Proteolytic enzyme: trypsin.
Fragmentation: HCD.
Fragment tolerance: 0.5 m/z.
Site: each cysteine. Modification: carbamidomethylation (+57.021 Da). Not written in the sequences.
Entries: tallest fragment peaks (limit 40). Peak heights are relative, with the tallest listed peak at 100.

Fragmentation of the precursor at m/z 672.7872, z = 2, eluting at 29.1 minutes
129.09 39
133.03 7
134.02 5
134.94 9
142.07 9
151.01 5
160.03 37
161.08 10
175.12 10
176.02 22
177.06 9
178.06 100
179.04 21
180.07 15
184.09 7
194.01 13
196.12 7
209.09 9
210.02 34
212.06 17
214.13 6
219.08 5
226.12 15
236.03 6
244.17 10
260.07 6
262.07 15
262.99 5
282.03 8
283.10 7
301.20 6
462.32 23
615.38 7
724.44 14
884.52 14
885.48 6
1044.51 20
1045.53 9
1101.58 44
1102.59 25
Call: DKGCCFDSTVR (very strong)
Modified residues: only the fixed ones | Intensity explained: 32% | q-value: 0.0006
Annotation: 175.12 [y1]; 462.32 [y4]; 724.44 [y6]; 884.52 [y7]; 1044.51 [y8]; 1101.58 [y9]; 615.38 [y10 2+]; 244.17 [b2]; 301.20 [b3]; 226.12 [b2-H2O]; 885.48 [y7 iso1]; 1045.53 [y8 iso1]; 1102.59 [y9 iso1]